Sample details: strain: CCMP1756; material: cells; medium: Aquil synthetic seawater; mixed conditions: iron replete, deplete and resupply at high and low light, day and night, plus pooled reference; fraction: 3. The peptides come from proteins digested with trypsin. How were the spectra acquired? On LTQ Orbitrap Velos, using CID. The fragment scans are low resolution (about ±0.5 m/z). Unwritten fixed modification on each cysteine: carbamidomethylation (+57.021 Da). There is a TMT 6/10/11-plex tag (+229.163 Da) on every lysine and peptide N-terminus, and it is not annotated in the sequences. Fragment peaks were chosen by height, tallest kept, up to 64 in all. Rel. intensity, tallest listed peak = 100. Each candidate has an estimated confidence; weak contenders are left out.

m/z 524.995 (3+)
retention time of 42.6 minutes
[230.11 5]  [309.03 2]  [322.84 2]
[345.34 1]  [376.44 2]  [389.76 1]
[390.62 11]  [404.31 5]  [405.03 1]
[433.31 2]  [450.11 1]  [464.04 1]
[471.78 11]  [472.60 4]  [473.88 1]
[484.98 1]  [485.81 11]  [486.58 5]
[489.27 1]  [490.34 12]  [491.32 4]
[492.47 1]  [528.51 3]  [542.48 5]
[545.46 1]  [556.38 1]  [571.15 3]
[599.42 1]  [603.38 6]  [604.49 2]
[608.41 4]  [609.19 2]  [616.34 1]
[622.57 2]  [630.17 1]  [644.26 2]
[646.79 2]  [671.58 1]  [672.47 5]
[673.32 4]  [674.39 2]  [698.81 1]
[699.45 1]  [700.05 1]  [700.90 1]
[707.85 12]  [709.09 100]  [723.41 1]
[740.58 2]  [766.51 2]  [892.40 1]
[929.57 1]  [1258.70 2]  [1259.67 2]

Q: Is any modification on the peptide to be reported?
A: No.

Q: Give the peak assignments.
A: y1 +K 376.44, y2 +G 433.31, y3 +G 490.34, y4 +L 603.38, b2^2 +GK 322.84, b3^2 +Y 404.31, b4^2 +Y 485.81, b5^2 +L 542.48, b6^2 +G 571.15, y3 M+1 491.32, y4 M+1 604.49

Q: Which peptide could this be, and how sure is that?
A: GKYYLGGK
Match confidence: 99%

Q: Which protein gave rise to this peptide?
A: sulfate adenylyltransferase (PECAL_4P10340, A0A8J2WZG7), residues 172 to 179; it is shared, with other genes numbering 1.

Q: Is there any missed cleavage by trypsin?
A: Number missed: 1, directly after K2.

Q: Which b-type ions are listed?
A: b2, b3, b4, b5 and b6.

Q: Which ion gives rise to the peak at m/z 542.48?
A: You are looking at b5^2 at m/z 542.48, which corresponds to the first 5 residues (GKYYL), charge 2+.